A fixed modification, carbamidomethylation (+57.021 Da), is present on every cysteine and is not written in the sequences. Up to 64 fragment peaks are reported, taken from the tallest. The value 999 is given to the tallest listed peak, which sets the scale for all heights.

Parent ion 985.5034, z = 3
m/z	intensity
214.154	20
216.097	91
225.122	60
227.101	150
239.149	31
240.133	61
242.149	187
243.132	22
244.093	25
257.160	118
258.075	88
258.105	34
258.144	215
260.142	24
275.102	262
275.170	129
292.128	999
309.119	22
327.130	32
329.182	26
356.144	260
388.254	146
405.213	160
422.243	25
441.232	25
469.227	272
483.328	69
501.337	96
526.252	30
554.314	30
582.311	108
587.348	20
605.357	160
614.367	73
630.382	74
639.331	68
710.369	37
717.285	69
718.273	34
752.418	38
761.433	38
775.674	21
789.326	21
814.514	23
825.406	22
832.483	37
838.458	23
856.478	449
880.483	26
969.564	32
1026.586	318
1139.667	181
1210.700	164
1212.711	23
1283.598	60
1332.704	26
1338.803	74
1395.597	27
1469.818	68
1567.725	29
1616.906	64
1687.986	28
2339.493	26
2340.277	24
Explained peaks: {"275.170": "y2 +QK", "388.254": "y3 +I", "501.337": "y4 +L", "630.382": "y5 +E", "856.478": "y7 +PE", "969.564": "y8 +L", "1026.586": "y9 +G", "1139.667": "y10 +I", "1210.700": "y11 +A", "1338.803": "y12 +K", "1469.818": "y13 +M", "1616.906": "y14 +F", "292.128": "b2 +YQ", "405.213": "b3 +L", "257.160": "y2-H2O", "258.144": "y2-NH3", "483.328": "y4-H2O", "838.458": "y7-H2O", "275.102": "b2-NH3", "214.154": "int(QL-CO)", "216.097": "int(QS)", "225.122": "int(EL-H2O)", "227.101": "int(PE)", "242.149": "int(QL)", "243.132": "int(EL)", "244.093": "int(EN)", "260.142": "int(MK)", "329.182": "int(LQS)", "356.144": "int(PEE)", "469.227": "int(LPEE)", "582.311": "int(PEELI)", "710.369": "int(PEELIQ)"}
Proposed sequence: YQLQSQENFEAFMKAIGLPEELIQK (confidence 0.99)
Formula: C134H208N32O41S; Matched intensity: 80%; Backbone bonds with an ion: 14 of 24; From protein: Fatty acid-binding protein, liver (FABP1, P07148); Residues: 7-31; Protein's organism: Homo sapiens; Stretches of unproven order: Y1-Q2, Q4-A11, P19-E20, Q24-K25

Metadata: Organism(s): Homo sapiens. Sample conditions: material: colon mucosa biopsy; clinical group: rheumatoid arthritis, gastrointestinal healthy; method: label-free LC-MS/MS, Q Exactive Plus, positive DDA. The peptides come from proteins digested with trypsin. The fragmentation method was HCD.